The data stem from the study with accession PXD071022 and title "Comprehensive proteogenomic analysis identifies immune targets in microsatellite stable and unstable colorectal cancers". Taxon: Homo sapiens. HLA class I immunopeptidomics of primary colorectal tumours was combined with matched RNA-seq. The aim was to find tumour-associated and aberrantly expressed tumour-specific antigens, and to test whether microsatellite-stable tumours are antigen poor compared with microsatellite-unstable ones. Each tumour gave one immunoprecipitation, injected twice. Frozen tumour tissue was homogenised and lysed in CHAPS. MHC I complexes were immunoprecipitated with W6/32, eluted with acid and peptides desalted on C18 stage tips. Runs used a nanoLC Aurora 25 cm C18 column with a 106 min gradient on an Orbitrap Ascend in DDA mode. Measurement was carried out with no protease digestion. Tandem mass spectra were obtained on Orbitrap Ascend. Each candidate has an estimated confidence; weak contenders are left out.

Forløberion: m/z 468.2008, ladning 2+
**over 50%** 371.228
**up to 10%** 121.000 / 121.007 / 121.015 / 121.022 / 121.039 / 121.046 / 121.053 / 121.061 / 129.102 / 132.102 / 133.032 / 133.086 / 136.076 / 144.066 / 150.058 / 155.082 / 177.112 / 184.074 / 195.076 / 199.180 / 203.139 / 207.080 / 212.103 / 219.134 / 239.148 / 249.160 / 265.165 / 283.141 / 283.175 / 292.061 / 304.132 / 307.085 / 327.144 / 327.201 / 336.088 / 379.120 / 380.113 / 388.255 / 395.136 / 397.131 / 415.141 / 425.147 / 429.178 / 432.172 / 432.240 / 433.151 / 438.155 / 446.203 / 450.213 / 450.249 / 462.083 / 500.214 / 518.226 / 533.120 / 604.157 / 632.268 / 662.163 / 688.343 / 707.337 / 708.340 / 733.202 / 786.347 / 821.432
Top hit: NPAYADPGM [90%]
Modifications: none
Molecular formula: C40H58N10O14S
Precursor error: +1.7 ppm
Bond coverage: 6 of 8
Protein match: Protein GUCD1 (GUCD1, Q96NT3)
Protein positions: 204-212
Taxon: Homo sapiens
Measured neutral mass: 934.387 Da
Marked peaks: 136.076: immonium Y | 150.058: y1+ | 195.076: b2-NH3+ | 207.080: y2+ | 212.103: b2+ | 283.141: b3+ | 304.132: y3+ | 429.178: b4-NH3+ | 446.203: b4+ | 500.214: b5-NH3+ | 632.268: b6+ | 786.347: b8+